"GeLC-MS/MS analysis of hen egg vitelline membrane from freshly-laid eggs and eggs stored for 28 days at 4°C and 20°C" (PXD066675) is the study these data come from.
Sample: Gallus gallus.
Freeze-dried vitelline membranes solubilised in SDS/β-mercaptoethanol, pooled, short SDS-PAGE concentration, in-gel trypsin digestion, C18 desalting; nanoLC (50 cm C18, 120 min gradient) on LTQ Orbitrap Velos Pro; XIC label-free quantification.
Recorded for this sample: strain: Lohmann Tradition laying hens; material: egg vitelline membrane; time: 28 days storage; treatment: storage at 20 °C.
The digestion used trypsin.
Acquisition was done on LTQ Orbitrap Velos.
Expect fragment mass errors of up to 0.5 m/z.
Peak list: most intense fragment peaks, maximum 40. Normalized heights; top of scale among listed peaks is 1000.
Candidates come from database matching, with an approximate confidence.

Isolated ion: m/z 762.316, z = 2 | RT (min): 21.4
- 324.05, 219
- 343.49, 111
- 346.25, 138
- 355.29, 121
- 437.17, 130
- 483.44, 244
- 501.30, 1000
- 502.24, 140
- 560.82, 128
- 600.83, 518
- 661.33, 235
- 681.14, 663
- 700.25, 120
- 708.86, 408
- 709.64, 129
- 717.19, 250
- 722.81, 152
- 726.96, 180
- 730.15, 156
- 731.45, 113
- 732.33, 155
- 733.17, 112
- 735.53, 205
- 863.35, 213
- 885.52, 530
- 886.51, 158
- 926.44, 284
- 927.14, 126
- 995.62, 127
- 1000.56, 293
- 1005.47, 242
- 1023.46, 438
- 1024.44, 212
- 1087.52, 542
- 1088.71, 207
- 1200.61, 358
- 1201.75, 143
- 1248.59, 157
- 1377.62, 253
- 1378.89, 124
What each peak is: 324.05 = b_2, 437.17 = b_3, 501.30 = y_5, 502.24 = y_5 13C, 560.82 = b_9²⁺, 600.83 = y_11²⁺, 661.33 = y_6, 681.14 = y_12²⁺, 731.45 = y_7-NH3, 863.35 = b_7, 885.52 = y_8, 886.51 = y_8 13C, 1000.56 = y_9, 1005.47 = b_8-H2O, 1023.46 = b_8, 1024.44 = b_8 13C, 1087.52 = y_10, 1088.71 = y_10 13C, 1200.61 = y_11, 1201.75 = y_11 13C, 1248.59 = b_11, 1377.62 = b_12
Sequences that fit:
#1 YC(+57.02)LSDHSC(+57.02)PGAEK (confident, 99%)
Modifications: carbamidomethylation on C2 and carbamidomethylation on C8
Monoisotopic mass: 1522.6181 Da
Explained intensity: 69%
Bonds covered: 10 of 12
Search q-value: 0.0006
Order not fixed by the main ion series: H6-S7, G10-A11